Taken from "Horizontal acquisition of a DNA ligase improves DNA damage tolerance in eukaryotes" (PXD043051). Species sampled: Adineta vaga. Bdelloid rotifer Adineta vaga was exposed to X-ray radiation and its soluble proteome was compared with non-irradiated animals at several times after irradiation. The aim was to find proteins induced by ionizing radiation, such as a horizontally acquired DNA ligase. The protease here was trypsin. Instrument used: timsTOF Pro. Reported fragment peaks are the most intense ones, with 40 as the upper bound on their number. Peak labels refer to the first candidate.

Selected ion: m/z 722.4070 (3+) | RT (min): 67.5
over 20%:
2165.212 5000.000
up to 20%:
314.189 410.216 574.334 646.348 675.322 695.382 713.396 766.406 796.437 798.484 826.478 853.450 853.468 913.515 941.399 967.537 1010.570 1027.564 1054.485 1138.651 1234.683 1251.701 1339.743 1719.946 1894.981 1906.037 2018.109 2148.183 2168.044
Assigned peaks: y4 at 574.334; y7 at 913.515; y8 at 1027.564; y11 at 1339.743; b6 at 713.396; b7 at 826.478; b9 at 1010.570; b10 at 1138.651; b14^2+ at 796.437; b15 at 1719.946; b16 at 1906.037; b6-H2O at 695.382; b11-H2O at 1234.683; a7 at 798.484; precursor at 2165.212
Assignment: IRNEISIPSKNPLEQWLK
Est. probability: 90%
Modified residues: none
Formula: C98H161N27O28